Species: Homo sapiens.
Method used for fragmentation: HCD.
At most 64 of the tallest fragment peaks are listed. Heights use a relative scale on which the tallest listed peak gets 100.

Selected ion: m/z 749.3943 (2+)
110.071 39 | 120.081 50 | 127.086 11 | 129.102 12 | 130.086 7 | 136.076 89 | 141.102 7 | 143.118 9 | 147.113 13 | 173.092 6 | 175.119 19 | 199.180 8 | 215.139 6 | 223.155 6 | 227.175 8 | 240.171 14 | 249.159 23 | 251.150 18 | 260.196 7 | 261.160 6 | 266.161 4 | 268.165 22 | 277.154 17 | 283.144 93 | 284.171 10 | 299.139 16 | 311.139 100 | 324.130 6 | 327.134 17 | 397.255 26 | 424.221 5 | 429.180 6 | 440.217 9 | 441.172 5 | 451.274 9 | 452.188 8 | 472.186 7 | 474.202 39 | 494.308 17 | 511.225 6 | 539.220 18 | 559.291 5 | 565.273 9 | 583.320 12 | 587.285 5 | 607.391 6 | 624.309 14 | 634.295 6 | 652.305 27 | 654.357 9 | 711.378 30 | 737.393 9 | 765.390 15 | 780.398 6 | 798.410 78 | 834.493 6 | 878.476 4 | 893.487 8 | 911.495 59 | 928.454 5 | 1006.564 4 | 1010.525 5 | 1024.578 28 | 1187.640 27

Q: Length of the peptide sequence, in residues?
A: Number of residues: 13.

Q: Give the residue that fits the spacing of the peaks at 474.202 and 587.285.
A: The spacing comes out at 113.083. That corresponds to leucine or isoleucine (L/I), residue mass 113.084.

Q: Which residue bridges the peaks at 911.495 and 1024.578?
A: The gap equals 113.083 and corresponds to leucine or isoleucine (L/I), which has a residue mass of 113.084.

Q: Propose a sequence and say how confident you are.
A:
  FYYLLSGAGEHLK (0.99)

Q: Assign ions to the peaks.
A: 110.071 is imm H | 120.081 is imm F | 129.102 is y_1-H2O | 130.086 is y_1-NH3 | 136.076 is imm Y | 147.113 is y_1 | 199.180 is internal LL-CO | 223.155 is internal HL-CO | 227.175 is internal LL | 249.159 is internal YL-CO | 251.150 is internal HL | 260.196 is y_2 | 277.154 is internal YL | 283.144 is a_2 | 299.139 is internal YY-CO | 311.139 is b_2 | 324.130 is internal GEH | 327.134 is internal YY | 397.255 is y_3 | 440.217 is internal YYL | 474.202 is b_3 | 559.291 is a_4 | 583.320 is y_5 | 587.285 is b_4 | 654.357 is y_6 | 711.378 is y_7 | 780.398 is y_8-H2O | 798.410 is y_8 | 893.487 is y_9-H2O | 911.495 is y_9 | 1006.564 is y_10-H2O | 1024.578 is y_10 | 1187.640 is y_11

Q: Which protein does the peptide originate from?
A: Myosin-9 (MYH9, P35579), residues 277 to 289.

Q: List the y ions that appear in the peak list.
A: y1, y2, y3, y5, y6, y7, y8, y9, y10 and y11.

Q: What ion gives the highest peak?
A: m/z 311.139 is assigned as b_2, that is, the first 2 residues (FY), charge 1+.